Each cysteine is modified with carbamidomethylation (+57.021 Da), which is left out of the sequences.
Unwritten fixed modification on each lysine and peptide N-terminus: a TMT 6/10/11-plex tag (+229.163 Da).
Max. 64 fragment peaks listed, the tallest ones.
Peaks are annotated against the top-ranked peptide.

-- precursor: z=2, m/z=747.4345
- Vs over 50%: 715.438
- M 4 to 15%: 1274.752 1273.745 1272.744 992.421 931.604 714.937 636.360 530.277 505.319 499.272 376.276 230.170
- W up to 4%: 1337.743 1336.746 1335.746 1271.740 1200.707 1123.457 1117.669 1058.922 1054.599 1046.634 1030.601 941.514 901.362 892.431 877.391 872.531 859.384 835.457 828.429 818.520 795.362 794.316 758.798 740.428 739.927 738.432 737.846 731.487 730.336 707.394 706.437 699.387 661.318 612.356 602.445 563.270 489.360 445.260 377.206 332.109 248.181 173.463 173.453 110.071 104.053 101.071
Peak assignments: 104.053 (imm. M); 230.170 (cleaved tag); 376.276 (y(1)); 377.206 (b(1)); 489.360 (y(2)); 499.272 (b(3)-CH4SO); 563.270 (b(3)); 602.445 (y(3)); 612.356 (b(4)-CH4SO); 699.387 (b(5)-CH4SO); 715.438 (p-CH4SO²⁺); 731.487 (y(4)); 738.432 (p-H2O²⁺); 818.520 (y(5)); 828.429 (b(6)-CH4SO); 892.431 (b(6)); 931.604 (y(6)); 941.514 (b(7)-CH4SO); 1046.634 (y(7)); 1054.599 (b(8)-CH4SO); 1117.669 (y(8))
Candidate: M(+15.99)ADLSELLK
Estimated probability: 0.99
Could also be: none
Molecular formula: C60[13C]8H118N12[15N]2O20S | Precursor error: -2.2 ppm | Share of listed intensity explained: 62% | Organism: Homo sapiens | Precursor neutral mass: 1492.854 Da | Order taken from the database: none

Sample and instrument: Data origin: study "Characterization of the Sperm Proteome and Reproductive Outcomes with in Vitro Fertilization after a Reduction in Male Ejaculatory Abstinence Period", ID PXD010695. The sample was prepared from Homo sapiens. For digestion, trypsin was used. The peptide ions were fragmented by HCD; the mass spectrometer was Orbitrap Fusion.